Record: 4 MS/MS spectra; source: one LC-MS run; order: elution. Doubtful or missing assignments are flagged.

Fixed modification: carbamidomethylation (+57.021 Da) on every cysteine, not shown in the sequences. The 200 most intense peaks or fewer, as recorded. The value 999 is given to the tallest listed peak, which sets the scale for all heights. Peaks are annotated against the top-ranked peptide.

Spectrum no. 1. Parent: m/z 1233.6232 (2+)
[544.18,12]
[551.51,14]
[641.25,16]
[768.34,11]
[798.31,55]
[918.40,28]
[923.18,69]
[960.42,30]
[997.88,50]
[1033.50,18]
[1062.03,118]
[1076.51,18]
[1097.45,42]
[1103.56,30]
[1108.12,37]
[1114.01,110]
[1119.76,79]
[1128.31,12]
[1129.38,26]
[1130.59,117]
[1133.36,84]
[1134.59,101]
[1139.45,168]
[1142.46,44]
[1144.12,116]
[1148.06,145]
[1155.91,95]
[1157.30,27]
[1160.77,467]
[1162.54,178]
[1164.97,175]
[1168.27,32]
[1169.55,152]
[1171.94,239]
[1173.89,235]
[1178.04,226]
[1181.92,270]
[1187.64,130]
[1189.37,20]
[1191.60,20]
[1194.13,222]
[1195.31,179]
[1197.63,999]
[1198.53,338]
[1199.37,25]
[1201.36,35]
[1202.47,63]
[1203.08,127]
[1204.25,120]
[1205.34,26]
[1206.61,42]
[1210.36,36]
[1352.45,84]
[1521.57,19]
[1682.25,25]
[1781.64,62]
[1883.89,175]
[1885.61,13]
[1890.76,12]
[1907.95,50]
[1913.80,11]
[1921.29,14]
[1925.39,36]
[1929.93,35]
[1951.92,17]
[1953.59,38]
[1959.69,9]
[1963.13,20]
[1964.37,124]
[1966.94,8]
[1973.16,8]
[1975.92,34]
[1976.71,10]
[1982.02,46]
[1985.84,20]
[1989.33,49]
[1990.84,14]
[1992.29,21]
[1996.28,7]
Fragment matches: none made
Peptide candidates: none found
Neutral mass: 2465.232 Da

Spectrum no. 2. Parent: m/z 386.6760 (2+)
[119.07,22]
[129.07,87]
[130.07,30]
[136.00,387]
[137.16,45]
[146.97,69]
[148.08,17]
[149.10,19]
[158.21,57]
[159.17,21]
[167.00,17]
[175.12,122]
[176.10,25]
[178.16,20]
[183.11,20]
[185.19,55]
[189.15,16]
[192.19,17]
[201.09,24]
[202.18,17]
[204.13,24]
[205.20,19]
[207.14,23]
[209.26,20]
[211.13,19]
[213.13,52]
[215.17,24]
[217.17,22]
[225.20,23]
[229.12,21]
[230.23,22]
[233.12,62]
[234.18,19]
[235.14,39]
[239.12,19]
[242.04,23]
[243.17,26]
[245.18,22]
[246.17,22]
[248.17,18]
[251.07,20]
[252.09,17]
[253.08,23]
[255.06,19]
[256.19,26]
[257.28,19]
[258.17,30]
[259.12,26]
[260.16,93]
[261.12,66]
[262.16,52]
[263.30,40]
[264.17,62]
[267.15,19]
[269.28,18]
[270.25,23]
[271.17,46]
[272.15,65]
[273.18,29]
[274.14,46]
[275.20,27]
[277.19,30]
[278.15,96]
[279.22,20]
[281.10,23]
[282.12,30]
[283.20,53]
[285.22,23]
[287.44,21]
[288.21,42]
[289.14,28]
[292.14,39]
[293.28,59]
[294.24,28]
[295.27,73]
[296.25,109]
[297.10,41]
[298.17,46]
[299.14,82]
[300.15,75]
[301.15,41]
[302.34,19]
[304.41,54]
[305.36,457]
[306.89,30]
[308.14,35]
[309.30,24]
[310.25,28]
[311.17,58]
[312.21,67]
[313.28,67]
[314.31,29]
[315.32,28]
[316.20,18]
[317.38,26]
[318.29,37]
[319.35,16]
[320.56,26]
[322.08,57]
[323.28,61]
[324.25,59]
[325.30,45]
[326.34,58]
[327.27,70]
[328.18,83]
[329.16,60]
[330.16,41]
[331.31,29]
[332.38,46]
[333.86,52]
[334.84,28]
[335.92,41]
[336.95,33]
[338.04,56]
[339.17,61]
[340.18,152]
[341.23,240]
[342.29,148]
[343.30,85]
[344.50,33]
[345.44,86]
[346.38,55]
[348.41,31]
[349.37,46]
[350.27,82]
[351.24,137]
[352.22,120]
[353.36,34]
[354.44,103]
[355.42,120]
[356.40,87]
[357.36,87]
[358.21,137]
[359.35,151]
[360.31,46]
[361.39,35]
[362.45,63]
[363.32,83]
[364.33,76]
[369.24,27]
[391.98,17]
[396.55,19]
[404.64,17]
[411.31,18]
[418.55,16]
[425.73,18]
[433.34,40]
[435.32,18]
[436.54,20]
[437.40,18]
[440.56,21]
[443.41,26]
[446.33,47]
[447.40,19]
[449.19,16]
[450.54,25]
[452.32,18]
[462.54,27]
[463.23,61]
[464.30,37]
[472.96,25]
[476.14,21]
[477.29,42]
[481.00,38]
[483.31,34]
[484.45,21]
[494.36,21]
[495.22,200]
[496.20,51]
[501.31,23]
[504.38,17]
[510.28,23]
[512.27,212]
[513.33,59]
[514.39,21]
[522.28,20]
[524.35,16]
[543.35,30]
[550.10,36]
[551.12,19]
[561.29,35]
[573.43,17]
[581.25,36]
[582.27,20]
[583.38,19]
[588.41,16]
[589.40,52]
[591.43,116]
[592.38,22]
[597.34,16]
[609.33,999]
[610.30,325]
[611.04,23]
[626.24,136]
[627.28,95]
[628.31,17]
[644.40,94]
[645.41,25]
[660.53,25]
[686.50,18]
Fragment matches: none made
Peptide candidates: no peptide assigned
Neutral mass: 771.337 Da

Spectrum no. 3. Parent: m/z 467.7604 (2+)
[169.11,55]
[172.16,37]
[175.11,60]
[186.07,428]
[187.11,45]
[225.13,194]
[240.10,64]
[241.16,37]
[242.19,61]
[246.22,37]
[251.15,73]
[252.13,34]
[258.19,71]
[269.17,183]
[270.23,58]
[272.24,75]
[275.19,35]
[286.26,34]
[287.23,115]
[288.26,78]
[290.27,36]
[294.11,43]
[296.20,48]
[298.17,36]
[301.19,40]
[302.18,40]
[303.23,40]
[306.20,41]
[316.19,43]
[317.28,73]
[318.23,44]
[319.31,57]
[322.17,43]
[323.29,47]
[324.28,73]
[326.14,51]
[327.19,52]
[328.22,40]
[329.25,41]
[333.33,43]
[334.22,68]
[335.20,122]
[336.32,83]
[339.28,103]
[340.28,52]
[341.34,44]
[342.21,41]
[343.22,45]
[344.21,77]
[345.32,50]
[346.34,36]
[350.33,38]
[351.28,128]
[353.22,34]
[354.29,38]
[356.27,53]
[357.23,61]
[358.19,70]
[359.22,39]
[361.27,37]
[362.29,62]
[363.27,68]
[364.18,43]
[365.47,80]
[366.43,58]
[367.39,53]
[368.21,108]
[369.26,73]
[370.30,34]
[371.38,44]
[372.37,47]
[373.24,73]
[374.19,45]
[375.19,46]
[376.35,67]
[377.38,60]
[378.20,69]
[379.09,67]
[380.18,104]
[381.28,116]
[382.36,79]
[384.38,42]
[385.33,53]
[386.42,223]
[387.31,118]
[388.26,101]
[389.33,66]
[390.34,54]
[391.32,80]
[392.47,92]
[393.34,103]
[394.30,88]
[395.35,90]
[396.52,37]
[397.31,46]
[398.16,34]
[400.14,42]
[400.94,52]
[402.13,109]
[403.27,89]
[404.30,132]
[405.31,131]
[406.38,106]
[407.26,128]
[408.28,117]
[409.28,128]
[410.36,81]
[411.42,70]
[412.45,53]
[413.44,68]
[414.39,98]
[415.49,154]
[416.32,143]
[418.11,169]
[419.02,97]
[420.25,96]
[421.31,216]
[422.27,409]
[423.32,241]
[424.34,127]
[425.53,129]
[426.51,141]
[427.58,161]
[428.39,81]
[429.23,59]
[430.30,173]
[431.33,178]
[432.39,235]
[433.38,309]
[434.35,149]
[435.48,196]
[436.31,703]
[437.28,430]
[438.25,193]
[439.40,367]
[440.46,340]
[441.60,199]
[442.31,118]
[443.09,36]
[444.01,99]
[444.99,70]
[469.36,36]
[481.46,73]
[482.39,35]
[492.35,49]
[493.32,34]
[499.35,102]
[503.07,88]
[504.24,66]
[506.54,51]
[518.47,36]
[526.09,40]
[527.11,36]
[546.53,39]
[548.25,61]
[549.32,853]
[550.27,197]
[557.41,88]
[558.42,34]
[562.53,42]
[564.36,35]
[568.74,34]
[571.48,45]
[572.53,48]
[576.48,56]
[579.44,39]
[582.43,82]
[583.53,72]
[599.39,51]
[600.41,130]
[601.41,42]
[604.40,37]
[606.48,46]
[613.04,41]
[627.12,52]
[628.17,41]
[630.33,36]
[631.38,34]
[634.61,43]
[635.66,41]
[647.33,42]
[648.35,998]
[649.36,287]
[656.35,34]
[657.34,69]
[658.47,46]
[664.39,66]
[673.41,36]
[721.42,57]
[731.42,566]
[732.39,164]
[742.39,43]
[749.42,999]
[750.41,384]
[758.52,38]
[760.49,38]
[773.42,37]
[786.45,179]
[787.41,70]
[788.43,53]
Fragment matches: 175.11 [y1], 335.20 [y2], 436.31 [y3], 549.32 [y4], 648.35 [y5], 749.42 [y6], 439.40 [y7^2], 186.07 [b2], 287.23 [b3], 386.42 [b4], 499.35 [b5], 600.41 [b6], 269.17 [b3-18], 368.21 [b4-18], 582.43 [b6-18], 550.27 [y4+i], 601.41 [b6+i], 649.36 [y5+i], 750.41 [y6+i]
Peptide candidates: {"GKTVLTCR": "fairly high"}
Cleavages seen: 7 of 7; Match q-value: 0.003; Neutral mass: 933.506 Da

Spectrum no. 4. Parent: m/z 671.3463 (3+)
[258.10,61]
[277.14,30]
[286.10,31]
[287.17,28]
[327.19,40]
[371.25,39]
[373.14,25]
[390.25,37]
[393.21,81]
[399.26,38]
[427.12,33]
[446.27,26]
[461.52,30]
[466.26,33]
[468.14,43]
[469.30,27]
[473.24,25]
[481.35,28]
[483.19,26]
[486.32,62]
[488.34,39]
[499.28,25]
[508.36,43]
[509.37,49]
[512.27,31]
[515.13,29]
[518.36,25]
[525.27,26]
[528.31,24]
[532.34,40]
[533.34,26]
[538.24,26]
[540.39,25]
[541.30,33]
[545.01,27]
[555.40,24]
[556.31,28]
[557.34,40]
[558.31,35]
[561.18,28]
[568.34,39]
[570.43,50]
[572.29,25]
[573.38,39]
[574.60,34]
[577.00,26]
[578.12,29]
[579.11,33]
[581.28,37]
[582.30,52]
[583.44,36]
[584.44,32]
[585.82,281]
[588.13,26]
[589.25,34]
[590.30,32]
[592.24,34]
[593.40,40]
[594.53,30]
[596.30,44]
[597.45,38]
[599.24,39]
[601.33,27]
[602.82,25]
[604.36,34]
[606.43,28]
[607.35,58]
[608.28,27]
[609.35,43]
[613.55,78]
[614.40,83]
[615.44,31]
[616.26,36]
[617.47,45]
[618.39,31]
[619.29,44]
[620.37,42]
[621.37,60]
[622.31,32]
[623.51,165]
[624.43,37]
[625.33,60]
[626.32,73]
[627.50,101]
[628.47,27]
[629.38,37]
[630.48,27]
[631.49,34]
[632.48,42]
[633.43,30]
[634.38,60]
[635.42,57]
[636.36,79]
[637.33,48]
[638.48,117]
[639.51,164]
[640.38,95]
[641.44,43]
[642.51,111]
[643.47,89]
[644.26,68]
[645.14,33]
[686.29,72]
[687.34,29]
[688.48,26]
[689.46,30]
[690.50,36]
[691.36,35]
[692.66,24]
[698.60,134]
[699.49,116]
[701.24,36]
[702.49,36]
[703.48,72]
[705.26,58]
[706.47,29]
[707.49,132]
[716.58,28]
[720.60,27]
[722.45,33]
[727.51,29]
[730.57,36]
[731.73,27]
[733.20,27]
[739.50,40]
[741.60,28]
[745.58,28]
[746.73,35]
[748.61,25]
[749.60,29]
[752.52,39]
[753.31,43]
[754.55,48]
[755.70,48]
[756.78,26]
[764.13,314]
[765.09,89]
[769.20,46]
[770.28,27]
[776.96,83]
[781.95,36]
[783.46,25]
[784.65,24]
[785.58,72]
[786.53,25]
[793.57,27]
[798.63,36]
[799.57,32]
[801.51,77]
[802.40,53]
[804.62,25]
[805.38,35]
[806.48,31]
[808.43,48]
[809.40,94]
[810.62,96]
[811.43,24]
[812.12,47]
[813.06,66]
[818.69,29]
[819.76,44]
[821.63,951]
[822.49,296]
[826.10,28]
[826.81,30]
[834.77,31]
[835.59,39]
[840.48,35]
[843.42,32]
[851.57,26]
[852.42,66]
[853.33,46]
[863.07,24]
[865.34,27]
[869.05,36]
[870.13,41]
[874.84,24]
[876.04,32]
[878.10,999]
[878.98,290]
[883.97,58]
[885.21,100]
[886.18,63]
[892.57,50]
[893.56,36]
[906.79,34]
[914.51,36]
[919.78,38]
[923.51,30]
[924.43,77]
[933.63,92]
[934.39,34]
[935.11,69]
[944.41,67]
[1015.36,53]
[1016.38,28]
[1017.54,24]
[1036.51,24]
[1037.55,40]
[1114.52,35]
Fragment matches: 393.21 [y3], 607.35 [y5], 707.49 [y11^2], 764.13 [y12^2], 821.63 [y13^2], 878.10 [y14^2], 585.82 [y14^3], 623.51 [y15^3], 642.51 [y16^3], 258.10 [b3], 371.25 [b4], 810.62 [b14^2], 933.63 [b16^2], 608.28 [y5+i]
Peptide candidates: {"SGILDLQEQHHFVDFVK": "high"}
Cleavages seen: 9 of 16; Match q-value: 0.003; Species: Trypanosoma cruzi; Neutral mass: 2011.017 Da

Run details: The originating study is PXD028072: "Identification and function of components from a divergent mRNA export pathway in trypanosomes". The analysed material came from Trypanosoma cruzi Dm28c. Recorded for this sample: strain: Dm28c; treatment: pull-down bait TcSub2. Peptides were produced with trypsin as the protease. These spectra were measured on LTQ Orbitrap XL ETD. MS2 resolution: low (0.5 m/z tolerance).